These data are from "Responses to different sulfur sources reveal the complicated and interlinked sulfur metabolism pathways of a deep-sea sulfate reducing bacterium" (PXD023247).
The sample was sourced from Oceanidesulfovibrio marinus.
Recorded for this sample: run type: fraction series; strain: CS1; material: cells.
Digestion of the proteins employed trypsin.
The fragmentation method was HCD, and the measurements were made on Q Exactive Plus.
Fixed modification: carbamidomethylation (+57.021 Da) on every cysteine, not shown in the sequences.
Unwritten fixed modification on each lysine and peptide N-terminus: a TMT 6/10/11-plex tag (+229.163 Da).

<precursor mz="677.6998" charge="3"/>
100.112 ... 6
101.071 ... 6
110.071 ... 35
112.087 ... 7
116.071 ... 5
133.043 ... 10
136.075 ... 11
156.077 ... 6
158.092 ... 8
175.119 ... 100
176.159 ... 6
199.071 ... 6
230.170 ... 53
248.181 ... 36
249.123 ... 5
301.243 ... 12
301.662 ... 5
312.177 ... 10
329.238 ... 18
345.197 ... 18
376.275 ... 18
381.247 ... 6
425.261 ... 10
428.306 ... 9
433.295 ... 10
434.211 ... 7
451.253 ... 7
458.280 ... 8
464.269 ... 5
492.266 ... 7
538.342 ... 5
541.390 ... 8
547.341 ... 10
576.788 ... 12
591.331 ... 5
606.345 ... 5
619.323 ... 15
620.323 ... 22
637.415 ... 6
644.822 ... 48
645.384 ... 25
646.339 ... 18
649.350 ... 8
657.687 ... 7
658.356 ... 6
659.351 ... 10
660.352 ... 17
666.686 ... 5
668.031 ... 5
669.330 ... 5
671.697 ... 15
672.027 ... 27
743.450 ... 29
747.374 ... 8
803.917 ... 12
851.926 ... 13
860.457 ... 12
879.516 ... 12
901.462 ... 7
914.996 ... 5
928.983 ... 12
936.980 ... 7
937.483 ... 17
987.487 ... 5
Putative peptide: VVISDSQGDNQVIIHR + a sodium ion in place of a proton (+21.982 Da) (site open)
Est. probability: 0.90
Measured neutral mass: 2030.078 Da
What each peak is:
101.07	imm Q
110.07	imm H
112.09	imm R-NH3
158.09	y1-NH3
175.12	y1
230.17	whole tag
301.24	a1
312.18	y2
329.24	b1
425.26	y3
428.31	b2
538.34	y4
541.39	b3
637.42	y5
644.82	y11 2+
671.70	precursor-H2O 3+
672.03	precursor-NH3 3+
743.45	b5
851.93	y15 2+
879.52	y7
928.98	b15 2+